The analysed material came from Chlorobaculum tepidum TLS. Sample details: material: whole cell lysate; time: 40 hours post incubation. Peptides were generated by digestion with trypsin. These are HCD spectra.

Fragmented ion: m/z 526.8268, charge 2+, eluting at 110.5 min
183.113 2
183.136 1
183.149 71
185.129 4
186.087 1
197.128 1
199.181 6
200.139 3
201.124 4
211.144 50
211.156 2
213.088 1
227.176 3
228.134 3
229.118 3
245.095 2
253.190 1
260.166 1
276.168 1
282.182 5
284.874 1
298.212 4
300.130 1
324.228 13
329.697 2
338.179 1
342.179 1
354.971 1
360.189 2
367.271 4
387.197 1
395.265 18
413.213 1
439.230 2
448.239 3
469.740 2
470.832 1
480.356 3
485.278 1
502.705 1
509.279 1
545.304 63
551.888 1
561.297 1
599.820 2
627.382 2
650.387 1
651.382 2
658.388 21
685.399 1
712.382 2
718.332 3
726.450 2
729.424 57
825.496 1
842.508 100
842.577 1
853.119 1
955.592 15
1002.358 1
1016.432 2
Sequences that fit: {"PIIALPATTR": "99%"}
Error: +0.1 ppm | Source protein: 4-hydroxybutyrate coenzyme A transferase (cat2, Q8KGD9) | Organism: Chlorobaculum tepidum
Interpreted peaks:
276.168	y2 +TR
545.304	y5 +PAT
658.388	y6 +L
329.697	y6(2+)
729.424	y7 +A
842.508	y8 +I
955.592	y9 +I
211.144	b2 +PI
324.228	b3 +I
395.265	b4 +A
360.189	y3-NH3
183.149	a2
367.271	a4
185.129	internal IA
199.181	internal II-CO
227.176	internal II
282.182	internal ALP
298.212	internal IIA